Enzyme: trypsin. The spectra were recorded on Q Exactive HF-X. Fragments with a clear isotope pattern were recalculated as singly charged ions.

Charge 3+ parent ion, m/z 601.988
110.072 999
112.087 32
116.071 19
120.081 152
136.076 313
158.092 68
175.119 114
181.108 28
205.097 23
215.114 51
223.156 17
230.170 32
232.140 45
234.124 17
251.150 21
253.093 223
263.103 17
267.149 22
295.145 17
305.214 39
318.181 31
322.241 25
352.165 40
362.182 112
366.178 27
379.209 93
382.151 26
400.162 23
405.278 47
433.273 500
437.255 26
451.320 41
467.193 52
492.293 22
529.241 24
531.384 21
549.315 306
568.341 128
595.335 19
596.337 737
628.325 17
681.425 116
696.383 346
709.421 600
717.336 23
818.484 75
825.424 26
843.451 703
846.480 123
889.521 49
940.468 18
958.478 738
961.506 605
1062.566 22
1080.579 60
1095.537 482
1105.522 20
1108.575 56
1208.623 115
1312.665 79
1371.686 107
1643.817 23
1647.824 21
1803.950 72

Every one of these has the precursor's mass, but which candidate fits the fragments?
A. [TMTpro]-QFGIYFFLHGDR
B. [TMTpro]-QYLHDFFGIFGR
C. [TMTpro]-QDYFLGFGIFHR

[TMTpro]-QYLHDFFGIFGR, option B. The b and y ions that match come to 3 for A, 19 for B and 3 for C.

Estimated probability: 0.99
Peaks accounted for: H immonium = 110.07, R-NH3 immonium = 112.09, F immonium = 120.08, Y immonium = 136.08, y1-NH3 = 158.09, y1 = 175.12, internal-FG = 205.10, y2-NH3 = 215.11, internal-LH-CO = 223.16, y2 = 232.14, internal-LH = 251.15, internal-HD = 253.09, internal-DF = 263.10, internal-FF-CO = 267.15, internal-FF = 295.15, intact tag = 305.21, internal-FGI = 318.18, internal-FFG = 352.17, y3-NH3 = 362.18, internal-LHD = 366.18, y3 = 379.21, internal-HDF = 400.16, a1 = 405.28, b1 = 433.27, internal-DFFG = 467.19, y4 = 492.29, internal-YLHD = 529.24, y5 = 549.32, a2 = 568.34, b2 = 596.34, b7++ = 628.33, a3 = 681.43, y6 = 696.38, b3 = 709.42, a4 = 818.48, y7 = 843.45, b4 = 846.48, y8-H2O = 940.47, y8 = 958.48, b5 = 961.51, a6 = 1080.58, y9 = 1095.54, b6 = 1108.58, y10 = 1208.62, b8 = 1312.67, y11 = 1371.69, parent = 1803.95